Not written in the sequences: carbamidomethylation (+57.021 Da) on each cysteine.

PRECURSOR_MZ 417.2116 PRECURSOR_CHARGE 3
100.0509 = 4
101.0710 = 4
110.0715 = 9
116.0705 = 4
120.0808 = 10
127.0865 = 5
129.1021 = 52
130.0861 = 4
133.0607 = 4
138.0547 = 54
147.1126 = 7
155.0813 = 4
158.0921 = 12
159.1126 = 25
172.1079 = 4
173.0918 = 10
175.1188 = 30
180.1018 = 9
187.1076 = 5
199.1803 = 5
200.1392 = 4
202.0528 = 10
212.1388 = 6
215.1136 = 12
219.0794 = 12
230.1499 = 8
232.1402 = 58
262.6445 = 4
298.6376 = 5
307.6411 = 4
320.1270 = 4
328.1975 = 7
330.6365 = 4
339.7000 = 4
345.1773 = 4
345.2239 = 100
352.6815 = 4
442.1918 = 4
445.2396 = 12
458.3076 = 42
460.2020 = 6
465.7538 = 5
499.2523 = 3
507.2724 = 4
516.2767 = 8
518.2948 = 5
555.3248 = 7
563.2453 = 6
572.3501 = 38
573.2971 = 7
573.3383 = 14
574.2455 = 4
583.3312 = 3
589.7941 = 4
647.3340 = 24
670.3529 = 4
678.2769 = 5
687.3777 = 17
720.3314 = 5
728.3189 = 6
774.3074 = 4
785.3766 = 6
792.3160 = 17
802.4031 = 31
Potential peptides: {"AM[+15.9949]TKDN[+0.9840]NLLGR": 0.80, "AM[+15.9949]TKDNN[+0.9840]LLGR": 0.15}
These differ only in where the modification sits.
Measured neutral mass: 1248.613 Da
Explained peaks, taking the likeliest candidate:
100.0509 = 4 "n/a"
101.0710 = 4 "n/a"
110.0715 = 9 "n/a"
116.0705 = 4 "n/a"
120.0808 = 10 "n/a"
127.0865 = 5 "n/a"
129.1021 = 52 "n/a"
130.0861 = 4 "n/a"
133.0607 = 4 "n/a"
138.0547 = 54 "n/a"
147.1126 = 7 "n/a"
155.0813 = 4 "b2-CH4SO"
158.0921 = 12 "y1-NH3"
159.1126 = 25 "n/a"
172.1079 = 4 "n/a"
173.0918 = 10 "n/a"
175.1188 = 30 "y1"
180.1018 = 9 "n/a"
187.1076 = 5 "n/a"
199.1803 = 5 "n/a"
200.1392 = 4 "n/a"
202.0528 = 10 "n/a"
212.1388 = 6 "internal TK-H2O"
215.1136 = 12 "y2-NH3"
219.0794 = 12 "b2"
230.1499 = 8 "internal TK"
232.1402 = 58 "y2"
262.6445 = 4 "n/a"
298.6376 = 5 "n/a"
307.6411 = 4 "n/a"
320.1270 = 4 "b3"
328.1975 = 7 "y3-NH3"
330.6365 = 4 "b6-H2O 2+"
339.7000 = 4 "n/a"
345.1773 = 4 "internal TKD"
345.2239 = 100 "y3"
352.6815 = 4 "n/a"
442.1918 = 4 "n/a"
445.2396 = 12 "n/a"
458.3076 = 42 "y4"
460.2020 = 6 "internal TKDN[+0.9840]"
465.7538 = 5 "y8 2+"
499.2523 = 3 "b5-CH4SO"
507.2724 = 4 "y9-H2O 2+"
516.2767 = 8 "y9 2+"
518.2948 = 5 "n/a"
555.3248 = 7 "y5-NH3"
563.2453 = 6 "b5"
572.3501 = 38 "y5"
573.2971 = 7 "n/a"
573.3383 = 14 "n/a"
574.2455 = 4 "n/a"
583.3312 = 3 "n/a"
589.7941 = 4 "y10 2+"
647.3340 = 24 "n/a"
670.3529 = 4 "y6-NH3"
678.2769 = 5 "b6"
687.3777 = 17 "y6"
720.3314 = 5 "n/a"
728.3189 = 6 "b7-CH4SO"
774.3074 = 4 "b7-H2O"
785.3766 = 6 "y7-NH3"
792.3160 = 17 "b7"
802.4031 = 31 "y7"

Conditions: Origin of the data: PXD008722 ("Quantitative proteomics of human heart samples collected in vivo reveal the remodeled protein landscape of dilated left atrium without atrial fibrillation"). The sample under study is from Homo sapiens. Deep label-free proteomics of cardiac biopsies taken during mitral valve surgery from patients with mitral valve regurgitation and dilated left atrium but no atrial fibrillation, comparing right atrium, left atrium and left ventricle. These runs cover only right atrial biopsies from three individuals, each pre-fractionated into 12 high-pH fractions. Experimental condition: material: right atrium biopsy; clinical group: mitral valve regurgitation; fraction: 1. Cleaved with trypsin. Measured on Q Exactive (HCD).